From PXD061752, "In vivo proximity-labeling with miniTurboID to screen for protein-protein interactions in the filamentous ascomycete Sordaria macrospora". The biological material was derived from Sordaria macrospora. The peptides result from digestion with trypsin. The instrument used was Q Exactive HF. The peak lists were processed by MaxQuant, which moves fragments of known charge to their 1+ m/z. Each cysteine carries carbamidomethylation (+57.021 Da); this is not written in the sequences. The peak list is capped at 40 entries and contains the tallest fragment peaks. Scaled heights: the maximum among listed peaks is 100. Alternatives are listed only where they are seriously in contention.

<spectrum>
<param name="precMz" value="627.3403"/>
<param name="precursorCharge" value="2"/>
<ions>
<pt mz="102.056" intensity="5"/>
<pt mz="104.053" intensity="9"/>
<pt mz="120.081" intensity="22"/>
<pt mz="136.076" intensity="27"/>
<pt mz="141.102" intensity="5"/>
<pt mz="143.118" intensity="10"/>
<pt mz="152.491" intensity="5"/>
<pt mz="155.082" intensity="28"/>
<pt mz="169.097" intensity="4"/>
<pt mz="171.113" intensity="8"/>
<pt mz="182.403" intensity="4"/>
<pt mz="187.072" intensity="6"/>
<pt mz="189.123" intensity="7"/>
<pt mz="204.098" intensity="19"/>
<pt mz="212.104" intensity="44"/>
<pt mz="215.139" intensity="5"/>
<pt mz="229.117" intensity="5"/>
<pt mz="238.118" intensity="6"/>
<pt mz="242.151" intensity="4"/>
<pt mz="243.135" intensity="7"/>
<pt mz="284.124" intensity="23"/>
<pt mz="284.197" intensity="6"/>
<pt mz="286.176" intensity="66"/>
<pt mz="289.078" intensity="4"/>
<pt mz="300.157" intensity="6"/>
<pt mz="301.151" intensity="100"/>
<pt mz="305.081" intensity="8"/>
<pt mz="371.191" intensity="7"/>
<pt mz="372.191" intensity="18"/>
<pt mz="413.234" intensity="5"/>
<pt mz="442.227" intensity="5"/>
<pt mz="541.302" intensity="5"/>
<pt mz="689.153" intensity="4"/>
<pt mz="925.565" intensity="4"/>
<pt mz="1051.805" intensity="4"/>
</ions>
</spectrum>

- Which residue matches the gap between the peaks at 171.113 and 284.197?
  Subtraction gives 113.084, which matches the residue mass of leucine or isoleucine (L/I) (113.084).

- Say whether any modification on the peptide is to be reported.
  No reportable modification.

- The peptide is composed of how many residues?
  13 amino acid residues.

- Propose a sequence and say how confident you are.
  GLIEVAAEVAPNA 99%

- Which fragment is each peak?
  301.151 -> y3 | 284.124 -> y3-NH3 | 204.098 -> y2 | 372.191 -> y4 | 143.118 -> a2 | 171.113 -> b2 | 371.191 -> int. EVAA | 300.157 -> int. EVA | 187.072 -> y2-NH3 | 284.197 -> b3 | 102.056 -> imm E | 242.151 -> int. VAA

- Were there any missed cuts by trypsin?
  Zero.

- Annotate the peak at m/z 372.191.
  The ion at m/z 372.191 is y4, corresponding to the last 4 residues (APNA), charge 1+.